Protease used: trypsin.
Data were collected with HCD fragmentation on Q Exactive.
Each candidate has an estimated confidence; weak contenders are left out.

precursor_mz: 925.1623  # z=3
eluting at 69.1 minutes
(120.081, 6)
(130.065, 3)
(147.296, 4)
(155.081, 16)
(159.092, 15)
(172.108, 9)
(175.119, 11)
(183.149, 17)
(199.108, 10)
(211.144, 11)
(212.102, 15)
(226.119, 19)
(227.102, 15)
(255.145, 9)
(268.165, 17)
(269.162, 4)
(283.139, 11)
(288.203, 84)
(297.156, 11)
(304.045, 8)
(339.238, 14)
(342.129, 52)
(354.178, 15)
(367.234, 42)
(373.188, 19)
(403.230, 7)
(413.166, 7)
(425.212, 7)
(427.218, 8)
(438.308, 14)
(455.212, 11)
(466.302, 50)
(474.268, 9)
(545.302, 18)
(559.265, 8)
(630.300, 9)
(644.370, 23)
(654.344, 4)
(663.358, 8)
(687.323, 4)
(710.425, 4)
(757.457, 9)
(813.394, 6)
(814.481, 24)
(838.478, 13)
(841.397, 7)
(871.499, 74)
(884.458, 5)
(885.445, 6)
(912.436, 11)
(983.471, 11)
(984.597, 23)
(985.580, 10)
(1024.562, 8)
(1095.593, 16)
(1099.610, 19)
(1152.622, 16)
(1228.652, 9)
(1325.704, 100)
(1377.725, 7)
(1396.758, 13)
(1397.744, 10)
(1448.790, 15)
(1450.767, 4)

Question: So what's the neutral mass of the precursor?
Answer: The m/z less the proton mass (1.00728), all multiplied by 3, is 2772.465 Da.

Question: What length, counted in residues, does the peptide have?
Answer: Residue count: 28.

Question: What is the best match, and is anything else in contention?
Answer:
1. PIGVVPFQWAGPGAAPEDIGGIVAADLR [99%]

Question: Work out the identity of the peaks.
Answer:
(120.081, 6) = F immonium
(130.065, 3) = ?
(147.296, 4) = ?
(155.081, 16) = internal-GP
(159.092, 15) = W immonium
(172.108, 9) = ?
(175.119, 11) = y1
(183.149, 17) = a2
(199.108, 10) = internal-PE-CO
(211.144, 11) = b2
(212.102, 15) = internal-GPG
(226.119, 19) = internal-AGP
(227.102, 15) = internal-PE
(255.145, 9) = ?
(268.165, 17) = b3
(269.162, 4) = ?
(283.139, 11) = internal-AGPG
(288.203, 84) = y2
(297.156, 11) = internal-PGAA
(304.045, 8) = ?
(339.238, 14) = a4
(342.129, 52) = internal-PED
(354.178, 15) = ?
(367.234, 42) = b4
(373.188, 19) = internal-PFQ
(403.230, 7) = y3
(413.166, 7) = internal-APED
(425.212, 7) = ?
(427.218, 8) = ?
(438.308, 14) = a5
(455.212, 11) = internal-PEDI
(466.302, 50) = b5
(474.268, 9) = y4
(545.302, 18) = y5
(559.265, 8) = internal-PFQW
(630.300, 9) = internal-PFQWA
(644.370, 23) = y6
(654.344, 4) = ?
(663.358, 8) = y13 2+
(687.323, 4) = internal-PFQWAG
(710.425, 4) = b7
(757.457, 9) = y7
(813.394, 6) = ?
(814.481, 24) = y8
(838.478, 13) = b8
(841.397, 7) = ?
(871.499, 74) = y9
(884.458, 5) = ?
(885.445, 6) = ?
(912.436, 11) = ?
(983.471, 11) = ?
(984.597, 23) = ?
(985.580, 10) = ?
(1024.562, 8) = b9
(1095.593, 16) = b10
(1099.610, 19) = y11
(1152.622, 16) = b11
(1228.652, 9) = y12
(1325.704, 100) = y13
(1377.725, 7) = b14
(1396.758, 13) = ?
(1397.744, 10) = ?
(1448.790, 15) = ?
(1450.767, 4) = y15-NH3

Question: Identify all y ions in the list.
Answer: y1, y2, y3, y4, y5, y6, y7, y8, y9, y11, y12 and y13.

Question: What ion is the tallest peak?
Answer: Peak at m/z 1325.704, assigned y13: the last 13 residues (PEDIGGIVAADLR), charge 1+.

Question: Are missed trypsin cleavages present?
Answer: Missed cleavages: none.

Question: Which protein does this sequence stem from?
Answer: Tol-Pal system protein TolB (tolB, P0A857), residues 36 to 63.